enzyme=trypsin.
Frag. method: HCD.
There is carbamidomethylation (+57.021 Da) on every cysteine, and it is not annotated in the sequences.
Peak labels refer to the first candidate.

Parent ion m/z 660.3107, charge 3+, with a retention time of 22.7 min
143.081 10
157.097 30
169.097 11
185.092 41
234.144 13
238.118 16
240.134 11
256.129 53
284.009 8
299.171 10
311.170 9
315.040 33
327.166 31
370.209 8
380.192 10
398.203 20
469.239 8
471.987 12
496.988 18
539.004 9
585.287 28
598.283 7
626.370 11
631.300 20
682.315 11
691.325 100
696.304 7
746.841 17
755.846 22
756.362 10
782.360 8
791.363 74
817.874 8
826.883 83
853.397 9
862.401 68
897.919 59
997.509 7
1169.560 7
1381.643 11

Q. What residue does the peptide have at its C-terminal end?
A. It is lysine (K).

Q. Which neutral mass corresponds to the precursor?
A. By the relation M = (m/z − 1.00728) × 3, M is 1977.910 Da.

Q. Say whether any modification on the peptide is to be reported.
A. No, there is none to report.

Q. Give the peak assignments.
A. 234.144 -> y2, 626.370 -> y5, 997.509 -> y8, 1169.560 -> y10, 585.287 -> y10++, 1381.643 -> y12, 691.325 -> y12++, 755.846 -> y13++, 791.363 -> y14++, 826.883 -> y15++, 862.401 -> y16++, 897.919 -> y17++, 631.300 -> y18+++, 185.092 -> b2, 256.129 -> b3, 327.166 -> b4, 398.203 -> b5, 469.239 -> b6, 598.283 -> b7, 682.315 -> y12-H2O++, 746.841 -> y13-H2O++, 782.360 -> y14-H2O++, 817.874 -> y15-H2O++, 853.397 -> y16-H2O++, 238.118 -> b3-H2O, 380.192 -> b5-H2O, 157.097 -> a2, 299.171 -> a4, 370.209 -> a5, 143.081 -> internal-AA, 169.097 -> internal-PA, 240.134 -> internal-PAA, 311.170 -> internal-PAAA

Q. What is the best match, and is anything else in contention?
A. SPAAAAEPDGDQQDRHVSK
Estimated confidence: confident